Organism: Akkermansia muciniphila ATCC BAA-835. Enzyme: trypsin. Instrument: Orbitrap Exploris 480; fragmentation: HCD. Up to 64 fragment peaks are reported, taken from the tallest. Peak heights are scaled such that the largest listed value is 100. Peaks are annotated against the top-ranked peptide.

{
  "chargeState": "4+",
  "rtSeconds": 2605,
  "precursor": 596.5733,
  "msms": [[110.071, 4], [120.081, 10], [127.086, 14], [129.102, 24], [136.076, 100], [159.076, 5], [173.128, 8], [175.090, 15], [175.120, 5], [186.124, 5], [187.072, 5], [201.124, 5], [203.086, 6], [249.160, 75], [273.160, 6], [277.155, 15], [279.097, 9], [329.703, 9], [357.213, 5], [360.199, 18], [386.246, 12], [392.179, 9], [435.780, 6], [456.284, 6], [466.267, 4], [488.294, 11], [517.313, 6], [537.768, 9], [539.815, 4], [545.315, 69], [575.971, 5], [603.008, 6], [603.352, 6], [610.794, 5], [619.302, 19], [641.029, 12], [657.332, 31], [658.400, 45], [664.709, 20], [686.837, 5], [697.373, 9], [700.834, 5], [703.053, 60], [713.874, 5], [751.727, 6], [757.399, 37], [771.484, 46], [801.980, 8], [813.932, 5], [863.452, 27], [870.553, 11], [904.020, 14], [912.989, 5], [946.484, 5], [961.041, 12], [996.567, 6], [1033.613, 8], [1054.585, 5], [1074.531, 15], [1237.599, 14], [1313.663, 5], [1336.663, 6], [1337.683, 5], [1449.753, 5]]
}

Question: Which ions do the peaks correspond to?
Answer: 175.120 [y1], 360.199 [y4], 488.294 [y5], 545.315 [y6], 273.160 [y6^2], 658.400 [y7], 329.703 [y7^2], 771.484 [y8], 386.246 [y8^2], 870.553 [y9], 435.780 [y9^2], 1033.613 [y10], 517.313 [y10^2], 801.980 [y15^2], 904.020 [y17^2], 961.041 [y18^2], 641.029 [y18^3], 996.567 [y19^2], 664.709 [y19^3], 703.053 [y20^3], 757.399 [y21^3], 277.155 [b2], 392.179 [b3], 863.452 [b15^2], 249.160 [a2], 159.076 [int DA-28], 186.124 [int GK], 187.072 [int DA], 279.097 [int YD], 120.081 [imm(F)], 136.076 [imm(Y)]

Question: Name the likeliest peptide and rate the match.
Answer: LYDANGFTRIAQYVLLGKGGAR
Estimated confidence: good, 90%

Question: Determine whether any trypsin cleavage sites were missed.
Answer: After R9 and K18; 2 in total.

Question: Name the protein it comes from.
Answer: Alpha-glucan phosphorylase (Amuc_0235, B2UMC9), residues 150 to 171.